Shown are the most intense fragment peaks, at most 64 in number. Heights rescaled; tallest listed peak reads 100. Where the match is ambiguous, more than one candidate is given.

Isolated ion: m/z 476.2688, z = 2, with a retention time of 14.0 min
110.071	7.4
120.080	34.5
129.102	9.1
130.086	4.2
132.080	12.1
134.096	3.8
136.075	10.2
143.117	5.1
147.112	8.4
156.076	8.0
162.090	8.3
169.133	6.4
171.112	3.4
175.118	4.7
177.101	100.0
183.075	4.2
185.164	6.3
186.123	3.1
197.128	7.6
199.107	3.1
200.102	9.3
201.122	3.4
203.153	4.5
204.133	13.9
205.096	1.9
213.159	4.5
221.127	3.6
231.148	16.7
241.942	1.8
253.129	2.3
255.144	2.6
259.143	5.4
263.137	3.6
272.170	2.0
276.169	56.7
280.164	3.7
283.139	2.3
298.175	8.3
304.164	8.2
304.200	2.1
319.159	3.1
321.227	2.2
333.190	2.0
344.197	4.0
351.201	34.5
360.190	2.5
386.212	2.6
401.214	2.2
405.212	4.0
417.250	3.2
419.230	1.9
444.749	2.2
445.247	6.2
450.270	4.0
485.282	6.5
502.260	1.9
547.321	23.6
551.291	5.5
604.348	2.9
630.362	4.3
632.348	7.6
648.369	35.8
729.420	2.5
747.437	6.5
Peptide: [Carbamidomethyl]-FVTPVFGK, 0.85
Modifications: carbamidomethylation on the N-terminus | Mass error: +0.5 ppm | Backbone bonds with an ion: 7 of 7 | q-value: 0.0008 | Taxon: Dictyostelium discoideum | Neutral mass: 950.523 Da
Matched peaks:
110.071	7.4 (unassigned)
120.080	34.5 (immonium F)
129.102	9.1 (y(1)-H2O+)
130.086	4.2 (y(1)-NH3+)
132.080	12.1 (unassigned)
134.096	3.8 (unassigned)
136.075	10.2 (unassigned)
143.117	5.1 (unassigned)
147.112	8.4 (y(1)+)
156.076	8.0 (unassigned)
162.090	8.3 (unassigned)
169.133	6.4 (internal PV-CO)
171.112	3.4 (internal TP-CO)
175.118	4.7 (unassigned)
177.101	100.0 (a(1)+)
183.075	4.2 (unassigned)
185.164	6.3 (unassigned)
186.123	3.1 (y(2)-H2O+)
197.128	7.6 (internal PV)
199.107	3.1 (internal TP)
200.102	9.3 (unassigned)
201.122	3.4 (internal VT)
203.153	4.5 (unassigned)
204.133	13.9 (y(2)+)
205.096	1.9 (b(1)+)
213.159	4.5 (unassigned)
221.127	3.6 (unassigned)
231.148	16.7 (unassigned)
241.942	1.8 (unassigned)
253.129	2.3 (unassigned)
255.144	2.6 (unassigned)
259.143	5.4 (unassigned)
263.137	3.6 (unassigned)
272.170	2.0 (unassigned)
276.169	56.7 (a(2)+)
280.164	3.7 (internal VTP-H2O)
283.139	2.3 (unassigned)
298.175	8.3 (internal VTP)
304.164	8.2 (b(2)+)
304.200	2.1 (unassigned)
319.159	3.1 (unassigned)
321.227	2.2 (unassigned)
333.190	2.0 (y(3)-H2O+)
344.197	4.0 (internal PVF)
351.201	34.5 (y(3)+)
360.190	2.5 (unassigned)
386.212	2.6 (unassigned)
401.214	2.2 (internal PVFG)
405.212	4.0 (b(3)+)
417.250	3.2 (unassigned)
419.230	1.9 (unassigned)
444.749	2.2 (unassigned)
445.247	6.2 (unassigned)
450.270	4.0 (y(4)+)
485.282	6.5 (unassigned)
502.260	1.9 (b(4)+)
547.321	23.6 (y(5)+)
551.291	5.5 (unassigned)
604.348	2.9 (unassigned)
630.362	4.3 (y(6)-H2O+)
632.348	7.6 (unassigned)
648.369	35.8 (y(6)+)
729.420	2.5 (y(7)-H2O+)
747.437	6.5 (y(7)+)

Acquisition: Species listed for the study: Dictyostelium discoideum and Salmonella enterica subsp. enterica serovar Typhimurium str. 14028S. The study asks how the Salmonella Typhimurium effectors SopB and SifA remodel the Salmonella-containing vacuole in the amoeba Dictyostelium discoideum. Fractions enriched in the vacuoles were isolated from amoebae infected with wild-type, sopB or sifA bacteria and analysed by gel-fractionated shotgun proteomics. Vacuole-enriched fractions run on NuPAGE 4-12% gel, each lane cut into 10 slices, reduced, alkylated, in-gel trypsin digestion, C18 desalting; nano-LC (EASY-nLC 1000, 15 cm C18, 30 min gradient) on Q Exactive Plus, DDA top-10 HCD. Recorded for this sample: fraction: gel slice 6. Digestion protease: trypsin. The technique used to fragment the peptides was HCD.